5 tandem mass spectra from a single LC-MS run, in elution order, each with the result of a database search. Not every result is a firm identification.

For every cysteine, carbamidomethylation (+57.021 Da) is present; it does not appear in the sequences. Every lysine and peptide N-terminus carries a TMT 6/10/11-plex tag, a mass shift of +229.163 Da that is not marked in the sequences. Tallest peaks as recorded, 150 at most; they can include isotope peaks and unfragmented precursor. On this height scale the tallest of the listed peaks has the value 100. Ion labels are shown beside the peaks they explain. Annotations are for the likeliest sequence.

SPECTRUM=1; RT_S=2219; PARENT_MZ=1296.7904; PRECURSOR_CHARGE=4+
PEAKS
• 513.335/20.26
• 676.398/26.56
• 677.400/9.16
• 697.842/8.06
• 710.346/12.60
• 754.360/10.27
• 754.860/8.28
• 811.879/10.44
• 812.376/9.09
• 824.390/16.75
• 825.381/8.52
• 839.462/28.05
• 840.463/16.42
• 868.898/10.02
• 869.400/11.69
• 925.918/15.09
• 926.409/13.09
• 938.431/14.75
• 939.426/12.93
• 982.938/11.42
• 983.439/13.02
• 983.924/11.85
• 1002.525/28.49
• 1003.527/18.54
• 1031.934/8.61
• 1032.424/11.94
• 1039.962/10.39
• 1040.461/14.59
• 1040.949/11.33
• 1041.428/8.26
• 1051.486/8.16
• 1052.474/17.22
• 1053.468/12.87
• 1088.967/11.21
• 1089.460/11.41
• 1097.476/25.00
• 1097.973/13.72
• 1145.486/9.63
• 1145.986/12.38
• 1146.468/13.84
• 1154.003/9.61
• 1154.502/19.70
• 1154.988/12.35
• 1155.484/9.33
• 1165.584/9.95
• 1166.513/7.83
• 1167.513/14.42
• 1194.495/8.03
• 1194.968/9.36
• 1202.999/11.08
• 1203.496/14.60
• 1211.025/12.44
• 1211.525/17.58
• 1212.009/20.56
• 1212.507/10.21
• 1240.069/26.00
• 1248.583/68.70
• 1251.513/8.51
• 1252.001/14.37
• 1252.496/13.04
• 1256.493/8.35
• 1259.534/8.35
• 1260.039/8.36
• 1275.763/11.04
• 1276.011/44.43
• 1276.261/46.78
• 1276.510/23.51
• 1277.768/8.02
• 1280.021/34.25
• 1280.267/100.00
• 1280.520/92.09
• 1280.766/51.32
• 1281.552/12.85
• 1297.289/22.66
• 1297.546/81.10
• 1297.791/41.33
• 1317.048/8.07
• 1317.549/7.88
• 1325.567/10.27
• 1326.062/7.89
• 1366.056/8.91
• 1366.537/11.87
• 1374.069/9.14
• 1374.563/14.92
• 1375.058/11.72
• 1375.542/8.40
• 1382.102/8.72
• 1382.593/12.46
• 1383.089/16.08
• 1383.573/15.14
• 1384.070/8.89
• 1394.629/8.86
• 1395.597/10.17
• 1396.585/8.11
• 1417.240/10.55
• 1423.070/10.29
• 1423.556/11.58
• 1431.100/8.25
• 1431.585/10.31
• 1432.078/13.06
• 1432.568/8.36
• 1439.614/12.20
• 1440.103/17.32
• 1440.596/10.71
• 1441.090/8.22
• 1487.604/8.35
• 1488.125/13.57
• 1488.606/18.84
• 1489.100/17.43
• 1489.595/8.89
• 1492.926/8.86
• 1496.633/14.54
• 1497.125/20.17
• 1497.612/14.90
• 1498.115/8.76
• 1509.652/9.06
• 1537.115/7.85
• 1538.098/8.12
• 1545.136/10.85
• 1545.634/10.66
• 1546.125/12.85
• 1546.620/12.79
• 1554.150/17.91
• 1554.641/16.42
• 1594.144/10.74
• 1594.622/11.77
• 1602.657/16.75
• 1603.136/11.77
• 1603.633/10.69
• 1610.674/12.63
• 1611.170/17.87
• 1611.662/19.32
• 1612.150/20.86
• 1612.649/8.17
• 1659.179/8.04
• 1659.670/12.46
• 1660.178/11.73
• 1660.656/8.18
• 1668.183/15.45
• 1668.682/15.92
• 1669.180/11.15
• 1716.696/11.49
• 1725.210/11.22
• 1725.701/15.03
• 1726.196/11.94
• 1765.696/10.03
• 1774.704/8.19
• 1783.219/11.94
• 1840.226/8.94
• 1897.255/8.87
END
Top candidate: no confident match
Precursor neutral mass: 5183.132 Da

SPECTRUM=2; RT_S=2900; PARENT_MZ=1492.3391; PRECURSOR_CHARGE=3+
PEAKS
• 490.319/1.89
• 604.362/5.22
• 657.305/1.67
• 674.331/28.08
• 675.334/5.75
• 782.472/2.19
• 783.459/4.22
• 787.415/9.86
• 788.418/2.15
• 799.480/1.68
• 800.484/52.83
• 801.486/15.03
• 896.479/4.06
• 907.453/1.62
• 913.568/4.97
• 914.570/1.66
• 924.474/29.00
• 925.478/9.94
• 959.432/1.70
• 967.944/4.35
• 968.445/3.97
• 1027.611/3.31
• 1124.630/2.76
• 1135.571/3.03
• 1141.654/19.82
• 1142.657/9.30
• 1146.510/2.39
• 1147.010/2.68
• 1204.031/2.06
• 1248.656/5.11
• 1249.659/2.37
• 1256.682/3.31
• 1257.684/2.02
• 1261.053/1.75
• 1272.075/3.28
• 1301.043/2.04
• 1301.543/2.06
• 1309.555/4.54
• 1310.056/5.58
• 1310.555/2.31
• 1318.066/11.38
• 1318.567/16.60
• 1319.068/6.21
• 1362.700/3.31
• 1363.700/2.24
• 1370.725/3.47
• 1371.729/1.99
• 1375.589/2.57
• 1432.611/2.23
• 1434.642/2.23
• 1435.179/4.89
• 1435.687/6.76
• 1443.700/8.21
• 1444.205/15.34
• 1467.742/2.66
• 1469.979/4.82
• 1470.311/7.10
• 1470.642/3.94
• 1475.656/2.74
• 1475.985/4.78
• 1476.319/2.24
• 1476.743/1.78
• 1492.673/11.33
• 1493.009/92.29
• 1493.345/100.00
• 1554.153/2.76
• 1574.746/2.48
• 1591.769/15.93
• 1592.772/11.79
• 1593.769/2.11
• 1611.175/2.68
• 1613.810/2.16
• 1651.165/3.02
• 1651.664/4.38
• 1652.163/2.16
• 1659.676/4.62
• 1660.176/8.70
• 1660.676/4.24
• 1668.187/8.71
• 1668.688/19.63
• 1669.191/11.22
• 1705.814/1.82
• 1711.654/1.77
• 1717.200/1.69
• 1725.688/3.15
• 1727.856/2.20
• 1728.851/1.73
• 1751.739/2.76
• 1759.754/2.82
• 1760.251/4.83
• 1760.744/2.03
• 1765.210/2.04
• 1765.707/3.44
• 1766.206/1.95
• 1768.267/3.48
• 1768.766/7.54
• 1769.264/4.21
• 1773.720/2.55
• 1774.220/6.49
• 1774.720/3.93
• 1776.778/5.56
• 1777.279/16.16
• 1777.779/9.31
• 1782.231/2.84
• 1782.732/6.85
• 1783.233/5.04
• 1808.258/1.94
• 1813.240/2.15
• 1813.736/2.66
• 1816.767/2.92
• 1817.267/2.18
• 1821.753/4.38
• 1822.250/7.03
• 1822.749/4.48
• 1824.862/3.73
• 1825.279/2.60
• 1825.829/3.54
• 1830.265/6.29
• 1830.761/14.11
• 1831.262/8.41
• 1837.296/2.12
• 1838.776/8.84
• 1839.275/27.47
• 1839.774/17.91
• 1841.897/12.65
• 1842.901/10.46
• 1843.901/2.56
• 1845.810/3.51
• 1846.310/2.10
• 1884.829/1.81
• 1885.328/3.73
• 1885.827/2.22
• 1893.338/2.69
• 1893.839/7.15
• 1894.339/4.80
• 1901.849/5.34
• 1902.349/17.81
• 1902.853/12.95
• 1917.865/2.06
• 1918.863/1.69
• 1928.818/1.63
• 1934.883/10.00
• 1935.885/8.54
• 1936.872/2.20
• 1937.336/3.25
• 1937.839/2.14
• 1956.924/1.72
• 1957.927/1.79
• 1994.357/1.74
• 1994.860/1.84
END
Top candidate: unknown
Precursor neutral mass: 4473.995 Da
Seems to contain ions of: QNSDIHPNINNDNNDNNENNDNNENNDNNIPVNNK/3 at m/z 1492.67, with 490.319 y_2; 604.362 y_3; 674.331 b_4; 787.415 b_5; 800.484 y_5; 913.568 y_6; 924.474 b_6; 1027.611 y_7; 1135.571 b_8; 1141.654 y_8; 1248.656 b_9; 1256.682 y_9; 1362.700 b_10; 1370.725 y_10; 1476.743 b_11; 1591.769 b_12; 1613.810 y_12; 1705.814 b_13; 1727.856 y_13; 1841.897 y_14; 1934.883 b_15; 1956.924 y_15

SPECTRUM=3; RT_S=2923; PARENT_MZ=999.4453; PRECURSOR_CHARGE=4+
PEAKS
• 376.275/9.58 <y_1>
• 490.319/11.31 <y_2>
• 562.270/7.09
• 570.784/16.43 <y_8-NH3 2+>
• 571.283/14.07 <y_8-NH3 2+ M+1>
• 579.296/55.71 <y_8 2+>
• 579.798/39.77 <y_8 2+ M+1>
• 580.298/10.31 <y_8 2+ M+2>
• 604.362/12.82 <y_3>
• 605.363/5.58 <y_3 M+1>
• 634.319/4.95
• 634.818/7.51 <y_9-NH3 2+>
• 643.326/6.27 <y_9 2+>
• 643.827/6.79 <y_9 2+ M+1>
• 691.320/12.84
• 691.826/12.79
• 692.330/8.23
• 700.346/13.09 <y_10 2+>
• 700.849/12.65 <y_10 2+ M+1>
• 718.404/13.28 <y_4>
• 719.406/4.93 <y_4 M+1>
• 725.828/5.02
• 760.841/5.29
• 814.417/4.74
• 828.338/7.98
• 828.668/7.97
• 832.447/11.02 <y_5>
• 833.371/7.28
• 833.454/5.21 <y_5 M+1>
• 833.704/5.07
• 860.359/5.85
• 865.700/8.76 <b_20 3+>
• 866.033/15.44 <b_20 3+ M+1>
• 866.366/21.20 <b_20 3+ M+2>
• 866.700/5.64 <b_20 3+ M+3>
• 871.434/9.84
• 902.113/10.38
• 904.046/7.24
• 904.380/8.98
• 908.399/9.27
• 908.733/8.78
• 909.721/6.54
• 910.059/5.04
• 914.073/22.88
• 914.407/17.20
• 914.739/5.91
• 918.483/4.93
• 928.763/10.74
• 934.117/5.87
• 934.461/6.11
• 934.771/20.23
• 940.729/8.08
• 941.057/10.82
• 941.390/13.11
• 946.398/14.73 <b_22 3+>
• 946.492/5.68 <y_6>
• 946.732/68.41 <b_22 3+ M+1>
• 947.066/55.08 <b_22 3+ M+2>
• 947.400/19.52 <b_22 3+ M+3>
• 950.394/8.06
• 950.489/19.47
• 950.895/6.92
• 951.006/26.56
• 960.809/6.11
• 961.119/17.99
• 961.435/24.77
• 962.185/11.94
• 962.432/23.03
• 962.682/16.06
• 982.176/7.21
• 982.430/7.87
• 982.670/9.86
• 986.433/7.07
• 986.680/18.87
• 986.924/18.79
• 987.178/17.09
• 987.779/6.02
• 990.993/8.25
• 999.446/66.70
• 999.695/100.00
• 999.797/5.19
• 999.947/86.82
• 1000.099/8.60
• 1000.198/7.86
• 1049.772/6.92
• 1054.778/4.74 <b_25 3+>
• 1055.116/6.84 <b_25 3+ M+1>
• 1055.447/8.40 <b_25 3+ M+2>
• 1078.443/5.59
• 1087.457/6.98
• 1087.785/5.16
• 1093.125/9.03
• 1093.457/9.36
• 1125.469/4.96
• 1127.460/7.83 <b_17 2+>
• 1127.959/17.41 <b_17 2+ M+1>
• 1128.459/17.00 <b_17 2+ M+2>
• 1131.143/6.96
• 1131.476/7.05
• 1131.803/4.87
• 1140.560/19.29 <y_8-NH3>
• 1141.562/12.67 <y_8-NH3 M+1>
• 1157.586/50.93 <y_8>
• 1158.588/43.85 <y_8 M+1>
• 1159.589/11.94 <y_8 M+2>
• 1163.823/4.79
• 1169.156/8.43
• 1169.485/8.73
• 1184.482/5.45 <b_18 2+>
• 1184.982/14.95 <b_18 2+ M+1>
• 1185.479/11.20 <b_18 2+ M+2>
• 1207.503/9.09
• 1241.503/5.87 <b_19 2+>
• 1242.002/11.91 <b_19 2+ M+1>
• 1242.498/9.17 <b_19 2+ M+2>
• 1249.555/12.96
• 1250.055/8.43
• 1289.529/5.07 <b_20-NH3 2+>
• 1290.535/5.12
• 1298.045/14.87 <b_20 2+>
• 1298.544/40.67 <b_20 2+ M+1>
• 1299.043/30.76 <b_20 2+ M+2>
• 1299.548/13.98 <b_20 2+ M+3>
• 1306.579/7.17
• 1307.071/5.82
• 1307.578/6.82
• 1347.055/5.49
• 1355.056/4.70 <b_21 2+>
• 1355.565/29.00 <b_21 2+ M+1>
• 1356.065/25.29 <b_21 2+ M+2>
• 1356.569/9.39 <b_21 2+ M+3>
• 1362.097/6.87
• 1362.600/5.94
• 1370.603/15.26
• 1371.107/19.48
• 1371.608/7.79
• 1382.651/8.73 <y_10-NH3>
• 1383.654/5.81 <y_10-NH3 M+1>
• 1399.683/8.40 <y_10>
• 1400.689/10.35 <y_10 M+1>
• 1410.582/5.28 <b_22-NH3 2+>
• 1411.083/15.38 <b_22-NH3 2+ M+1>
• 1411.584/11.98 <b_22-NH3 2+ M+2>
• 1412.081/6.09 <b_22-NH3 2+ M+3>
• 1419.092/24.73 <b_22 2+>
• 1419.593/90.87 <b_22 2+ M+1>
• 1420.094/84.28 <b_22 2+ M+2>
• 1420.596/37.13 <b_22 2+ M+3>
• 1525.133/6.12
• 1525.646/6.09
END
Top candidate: LNEHHENY[Phospho]DSSSGTCNVNNINQPNNNNNNK as its M+1 isotope, strong, 90%
Precursor neutral mass: 3993.752 Da (M+1 peak)

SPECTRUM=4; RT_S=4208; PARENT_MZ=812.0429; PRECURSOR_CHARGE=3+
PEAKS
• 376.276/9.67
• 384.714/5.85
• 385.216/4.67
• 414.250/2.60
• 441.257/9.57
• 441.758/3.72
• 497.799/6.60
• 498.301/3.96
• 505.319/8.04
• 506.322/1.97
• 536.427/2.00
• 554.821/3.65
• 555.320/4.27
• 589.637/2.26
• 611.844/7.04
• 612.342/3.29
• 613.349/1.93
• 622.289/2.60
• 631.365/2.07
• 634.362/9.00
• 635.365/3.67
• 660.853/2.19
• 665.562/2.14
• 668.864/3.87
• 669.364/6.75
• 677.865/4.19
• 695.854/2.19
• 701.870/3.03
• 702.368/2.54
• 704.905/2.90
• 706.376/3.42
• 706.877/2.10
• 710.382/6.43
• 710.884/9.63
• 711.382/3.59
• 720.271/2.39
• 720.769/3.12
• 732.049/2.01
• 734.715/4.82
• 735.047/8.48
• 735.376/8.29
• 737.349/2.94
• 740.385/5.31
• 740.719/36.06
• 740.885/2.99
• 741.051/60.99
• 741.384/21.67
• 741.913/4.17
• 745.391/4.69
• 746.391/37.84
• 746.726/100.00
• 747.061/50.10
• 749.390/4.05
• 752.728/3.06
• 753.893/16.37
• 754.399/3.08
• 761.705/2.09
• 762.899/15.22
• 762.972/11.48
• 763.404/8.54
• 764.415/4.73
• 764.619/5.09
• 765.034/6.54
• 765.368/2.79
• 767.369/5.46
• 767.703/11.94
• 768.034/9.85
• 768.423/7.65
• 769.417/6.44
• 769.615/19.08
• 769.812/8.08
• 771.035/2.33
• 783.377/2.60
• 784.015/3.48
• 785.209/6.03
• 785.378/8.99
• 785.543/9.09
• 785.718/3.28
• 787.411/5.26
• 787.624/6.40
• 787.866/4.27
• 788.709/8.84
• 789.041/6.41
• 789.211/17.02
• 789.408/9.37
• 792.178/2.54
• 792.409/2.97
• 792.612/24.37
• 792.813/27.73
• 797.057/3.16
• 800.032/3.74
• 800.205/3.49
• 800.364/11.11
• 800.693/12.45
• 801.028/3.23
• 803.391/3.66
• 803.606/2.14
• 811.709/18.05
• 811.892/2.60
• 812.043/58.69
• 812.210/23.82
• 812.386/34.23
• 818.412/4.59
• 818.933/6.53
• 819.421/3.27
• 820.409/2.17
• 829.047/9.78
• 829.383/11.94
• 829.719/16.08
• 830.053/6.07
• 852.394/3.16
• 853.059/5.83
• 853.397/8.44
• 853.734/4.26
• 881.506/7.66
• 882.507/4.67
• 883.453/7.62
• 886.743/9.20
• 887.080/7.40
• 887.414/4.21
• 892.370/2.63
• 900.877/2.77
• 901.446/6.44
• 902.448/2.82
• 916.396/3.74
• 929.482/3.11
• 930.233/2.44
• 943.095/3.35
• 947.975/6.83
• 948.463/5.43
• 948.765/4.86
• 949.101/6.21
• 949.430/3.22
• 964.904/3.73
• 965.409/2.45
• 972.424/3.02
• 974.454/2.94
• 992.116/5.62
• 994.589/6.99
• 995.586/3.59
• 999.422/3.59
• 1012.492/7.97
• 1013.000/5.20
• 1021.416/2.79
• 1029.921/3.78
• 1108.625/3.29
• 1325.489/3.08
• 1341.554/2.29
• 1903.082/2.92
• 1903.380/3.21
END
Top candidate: unidentified
Precursor neutral mass: 2433.107 Da

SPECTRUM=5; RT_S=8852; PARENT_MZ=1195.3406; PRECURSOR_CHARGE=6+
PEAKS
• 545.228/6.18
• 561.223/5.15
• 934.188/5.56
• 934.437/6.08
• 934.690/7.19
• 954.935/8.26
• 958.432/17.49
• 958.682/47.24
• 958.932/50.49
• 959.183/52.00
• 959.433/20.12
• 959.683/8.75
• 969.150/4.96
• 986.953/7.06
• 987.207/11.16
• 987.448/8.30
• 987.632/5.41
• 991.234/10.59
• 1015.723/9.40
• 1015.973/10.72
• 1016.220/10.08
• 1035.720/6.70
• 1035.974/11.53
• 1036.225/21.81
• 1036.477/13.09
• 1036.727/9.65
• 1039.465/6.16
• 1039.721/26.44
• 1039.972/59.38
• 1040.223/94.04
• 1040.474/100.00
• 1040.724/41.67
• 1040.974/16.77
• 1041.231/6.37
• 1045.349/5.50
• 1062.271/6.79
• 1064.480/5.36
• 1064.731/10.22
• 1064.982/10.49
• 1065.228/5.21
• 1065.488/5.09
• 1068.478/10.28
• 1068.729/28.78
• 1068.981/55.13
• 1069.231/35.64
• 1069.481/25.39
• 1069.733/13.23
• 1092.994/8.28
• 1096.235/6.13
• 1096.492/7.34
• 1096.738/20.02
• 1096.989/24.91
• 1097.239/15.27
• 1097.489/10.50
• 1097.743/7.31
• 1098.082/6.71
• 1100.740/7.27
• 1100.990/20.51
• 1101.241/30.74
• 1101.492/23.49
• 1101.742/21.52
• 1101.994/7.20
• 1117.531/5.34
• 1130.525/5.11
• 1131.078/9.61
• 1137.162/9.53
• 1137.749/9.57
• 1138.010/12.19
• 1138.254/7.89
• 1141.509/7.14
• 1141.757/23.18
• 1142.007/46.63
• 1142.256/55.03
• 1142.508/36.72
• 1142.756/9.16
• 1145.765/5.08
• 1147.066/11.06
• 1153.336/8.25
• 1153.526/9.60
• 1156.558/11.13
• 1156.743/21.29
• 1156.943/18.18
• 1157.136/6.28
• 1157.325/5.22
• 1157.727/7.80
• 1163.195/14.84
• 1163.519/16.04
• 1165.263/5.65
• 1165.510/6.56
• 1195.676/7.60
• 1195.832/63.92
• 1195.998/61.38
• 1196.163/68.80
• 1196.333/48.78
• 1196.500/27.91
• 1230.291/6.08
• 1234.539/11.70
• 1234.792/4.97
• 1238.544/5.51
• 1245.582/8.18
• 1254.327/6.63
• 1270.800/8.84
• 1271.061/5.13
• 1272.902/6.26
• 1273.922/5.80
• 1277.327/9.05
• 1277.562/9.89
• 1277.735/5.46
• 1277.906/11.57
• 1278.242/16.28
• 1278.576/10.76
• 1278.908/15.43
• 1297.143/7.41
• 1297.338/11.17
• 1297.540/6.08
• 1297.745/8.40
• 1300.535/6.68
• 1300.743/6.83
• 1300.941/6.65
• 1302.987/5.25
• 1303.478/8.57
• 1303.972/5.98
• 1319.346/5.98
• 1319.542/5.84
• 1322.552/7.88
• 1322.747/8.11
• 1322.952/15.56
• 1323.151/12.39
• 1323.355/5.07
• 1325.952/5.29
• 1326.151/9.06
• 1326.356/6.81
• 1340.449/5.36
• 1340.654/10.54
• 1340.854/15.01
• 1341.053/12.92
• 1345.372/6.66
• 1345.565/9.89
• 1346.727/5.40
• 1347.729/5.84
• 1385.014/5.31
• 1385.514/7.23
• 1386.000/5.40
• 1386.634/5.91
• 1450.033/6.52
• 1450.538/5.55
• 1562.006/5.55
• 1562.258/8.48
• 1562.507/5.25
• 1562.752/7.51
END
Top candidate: unknown
Precursor neutral mass: 7166.000 Da

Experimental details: The sample originates from Plasmodium falciparum 3D7. The sample was digested using trypsin. MS2 spectra: CID, acquired on Orbitrap Eclipse.